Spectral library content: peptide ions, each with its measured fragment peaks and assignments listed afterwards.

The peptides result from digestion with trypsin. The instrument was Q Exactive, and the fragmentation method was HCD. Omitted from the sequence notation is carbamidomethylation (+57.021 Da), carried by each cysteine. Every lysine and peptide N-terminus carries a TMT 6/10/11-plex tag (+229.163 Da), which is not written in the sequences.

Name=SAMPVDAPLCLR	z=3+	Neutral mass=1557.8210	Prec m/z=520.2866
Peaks
104.0544/17 = M immonium
110.0727/5
133.0445/5 = C(cam) immonium
136.0772/4
141.1037/3 = AP-CO internal
149.0465/8
150.0458/3
158.0940/7 = y1-NH3
159.0783/5
159.0934/7
167.0572/6
169.0986/3 = AP internal
169.1353/20 = PV-CO internal
175.1208/23 = y1
183.1511/18 = PL-CO internal
197.1303/6 = PV internal
211.1463/10 = PL internal
230.1725/20 = intact tag
246.1296/13 = LC-CO internal
257.1730/6
271.1789/6 = y2-NH3
274.1247/11 = LC internal
280.1680/3
281.0542/6
282.0536/5
284.1263/5 = DAP internal
288.2058/5 = y2
299.0648/20
308.6725/4
312.1586/26 = PVD internal
317.2052/26 = b1
329.6923/14 = y5(2+)
344.9798/3
345.9805/9
360.0324/3
360.2481/20 = a2
370.2323/5 = b2-H2O
371.1782/18 = PLC internal
376.2794/17
387.2386/4
388.2432/100 = b2
416.0409/3
431.2111/10 = y3-NH3
446.2759/5
448.2382/24 = y3
471.2805/4
484.2648/3 = PLCL internal
487.2949/4
489.3644/7
491.2895/32 = a3
518.2811/8
544.2968/4 = y4-NH3
556.3718/4
561.3231/28 = y4
584.3659/8
604.3922/3
641.3495/7 = y5-NH3
658.3767/57 = y5
687.4110/3 = a5
715.4067/4 = b5
719.3458/8
729.4138/36 = y6
830.4352/22 = b6
844.4421/27 = y7
Estimated confidence: 0.99

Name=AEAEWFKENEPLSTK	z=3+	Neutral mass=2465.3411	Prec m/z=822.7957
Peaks
110.0729/4
120.0823/7 = F immonium
136.0772/4
156.1247/4
157.1350/4
159.0935/5 = W immonium
173.1513/8
175.1581/5
176.1617/6
183.1512/5
185.1307/4
186.1552/6
188.1613/7
230.1725/100 = intact tag
273.2151/13 = a1
301.2105/18 = b1
376.2795/28 = y1
402.2599/7 = a2
430.2544/23 = b2
473.2981/6 = a3
477.3280/16 = y2
501.2918/13 = b3
564.3611/30 = y3
602.3401/7 = a4
630.3359/35 = b4
646.8804/4
660.8774/15 = b7(2+)
677.4471/5 = y4
711.4012/5
725.3991/17 = b8(2+)
733.9108/4
752.4499/6 = y9(2+)
768.4246/7
774.4988/60 = y5
782.4209/25 = b9(2+)
788.4241/11 = a5
816.4168/17 = b5
816.7925/7 = parent-H2O(3+)
817.1208/21 = parent-NH3(3+)
825.9841/5 = y10(2+)
826.4842/6 = y10(2+) iso1
832.9459/23
846.9434/28 = b10(2+)
885.5312/6 = y6-H2O
895.4757/5 = b11(2+)
903.5417/8 = y6
919.0237/12 = y11(2+)
938.0159/5
952.0089/5 = b12(2+)
952.5112/7 = b12(2+) iso1
963.4882/11 = b6
980.5165/6
995.5287/4 = b13(2+)
1017.5862/9 = y7
1019.0654/5 = y13(2+)
1083.5886/4 = y14(2+)
1119.1118/8
1146.1215/7
1146.6243/16 = y8
1154.6229/9
1155.1276/27
1503.8802/4 = y9
1537.7482/4
1538.7596/5
Estimated confidence: 0.99

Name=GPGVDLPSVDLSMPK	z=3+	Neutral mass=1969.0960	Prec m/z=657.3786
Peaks
101.0723/9
102.0564/18
104.0543/5 = M immonium
120.0822/9
134.4837/4
136.0777/5
157.0993/4 = GV internal
167.0833/11 = PS-H2O internal
173.1512/5
175.1209/13
185.0943/10 = PS internal
200.1418/5
201.5262/4
211.1104/6
215.1416/5
230.1727/32 = intact tag
237.1703/5 = y2(2+)
245.0789/5
245.1131/5
246.0276/4
266.1522/9
270.6745/4
287.1949/13 = b1
290.7019/4
298.1431/7
302.1382/5 = SVD internal
376.2795/30 = y1
399.1915/34 = PSVD internal
405.4075/4
406.2707/5
432.2605/6
434.2646/5
439.6521/5
472.3307/5
473.3012/6
473.3336/99 = y2
491.2843/9
512.3447/7 = a4
540.3394/9 = b4
559.3326/9
564.3386/7
592.2925/18
592.3383/15
604.3743/13 = y3
655.3675/100 = b5
691.4049/15 = y4
707.3155/13
707.3707/30
708.3652/14
710.7542/6
740.4543/5 = a6
768.4528/61 = b6
820.4050/19
835.8540/5
836.4060/8
933.4925/11
934.5211/11 = b8-H2O
953.5418/5
957.5854/6
964.4627/8
1004.5311/8
1035.4996/6
1166.6382/10 = b10
1828.4474/5
Estimated confidence: 0.99

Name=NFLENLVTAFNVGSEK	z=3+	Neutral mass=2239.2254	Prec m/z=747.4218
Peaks
102.0563/3 = E immonium
106.7272/2
120.0822/29 = F immonium
145.0988/4 = TA-CO internal
173.0938/6 = TA internal
183.1147/8 = VT-H2O internal
186.1254/5 = NV-CO internal
191.1196/3 = AF-CO internal
200.1413/3
201.1254/3 = VT internal
214.1210/3 = NV internal
219.1144/3 = AF internal
226.0846/5 = EN-H2O internal
230.1725/26 = intact tag
244.0954/7 = EN internal
254.1517/3
262.1212/11 = FN internal
294.1469/2
296.2003/4
302.6892/7
316.1683/2
333.1583/3 = AFN internal
344.2168/9 = b1
367.2112/7
376.2794/28 = y1
424.2336/11
458.2648/2
463.2913/5 = a2
480.7760/18
487.3125/3 = y2-H2O
491.2865/24 = b2
505.3231/13 = y2
507.8002/4
530.3128/3
563.3167/7
571.8298/6
576.3763/2 = a3
580.8353/5
592.3561/18 = y3
604.3713/30 = b3
607.3489/3
631.3683/5 = y4-H2O
648.3765/2
649.3780/79 = y4
705.4200/3 = a4
733.4150/44 = b4
819.4663/7 = a5
829.4481/2 = b5-H2O
830.4344/2 = b5-NH3
845.4642/5 = y6-NH3
847.4588/100 = b5
862.4907/16 = y6
873.4631/2
932.5491/9 = a6
943.5211/2 = b6-NH3
960.5438/43 = b6
992.5360/3 = y7-NH3
1009.5615/8 = y7
1059.6147/13 = b7
1080.5999/3 = y8
1142.6478/4 = b8-H2O
1160.6591/3 = b8
1181.6470/7 = y9
1213.6899/3 = b9-H2O
Estimated confidence: 0.99

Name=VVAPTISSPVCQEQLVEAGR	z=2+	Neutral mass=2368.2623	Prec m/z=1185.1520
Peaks
116.4142/4
151.6758/4
153.3963/4
153.6952/4
169.4990/4
169.5868/4
171.1149/4 = VA internal
174.7897/4
175.1209/12 = y1
176.1622/4
181.0990/5
219.1857/4
230.1727/75 = intact tag
248.1828/4
289.1006/7 = CQ internal
301.2470/49 = a1
303.1797/10 = y3
328.2574/5
329.2421/100 = b1
334.8086/4
346.2679/4
354.9663/4
357.1617/7 = PVC internal
400.3163/10 = a2
428.3115/83 = b2
432.2245/7 = y4
471.3543/10 = a3
499.3496/76 = b3
576.5114/5
697.4500/11 = b5
772.4384/9 = y7
782.5386/6 = a6
810.5306/6 = b6
825.8444/5
837.4097/5
898.5722/5
966.5842/7 = b8-H2O
1176.6470/6 = parent-NH3(2+)
1189.5693/5 = y10
1385.6943/15 = y12
1472.7301/10 = y13
1559.7496/13 = y14
1654.2404/5
1870.9576/23 = y17
1941.9701/7 = y18
Estimated confidence: 0.99

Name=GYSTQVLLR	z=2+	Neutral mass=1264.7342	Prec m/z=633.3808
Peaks
101.0723/15 = Q immonium
110.0726/12
115.0881/8
116.0718/7
120.0822/25
136.0771/17 = Y immonium
141.0672/7
141.1032/5
143.0829/7
155.0831/14
156.1146/5
157.0984/5
158.0941/11 = y1-NH3
171.0782/15
173.1512/5
175.1207/51 = y1
176.1610/6
186.1547/6
188.1613/7
199.1822/6
211.1094/5
212.1052/5
213.0888/5
226.1206/9
230.1726/100 = intact tag
242.1158/5
248.1835/8
268.1315/6
271.1793/8 = y2-NH3
283.1434/5
287.1950/13 = b1
301.2463/7
301.6638/8
329.2418/10
330.2368/10
358.2320/31
374.6987/5
376.2793/15
390.2048/8
393.2370/9
416.2737/6
422.2629/7 = a2
447.3167/5
450.2586/8 = b2
474.2344/5
528.3035/25
537.2911/8 = b3
539.3441/6
620.3300/7 = b4-H2O
638.3400/9 = b4
738.4049/8 = a5
740.3817/5
748.3860/5 = b5-H2O
766.4003/39 = b5
837.4692/6 = a6
865.4693/27 = b6
872.4949/5
937.5607/6
978.5545/8 = b7
1036.5859/9
1106.5938/5
1107.6218/22
1108.6223/25
1110.6318/20
Estimated confidence: 0.99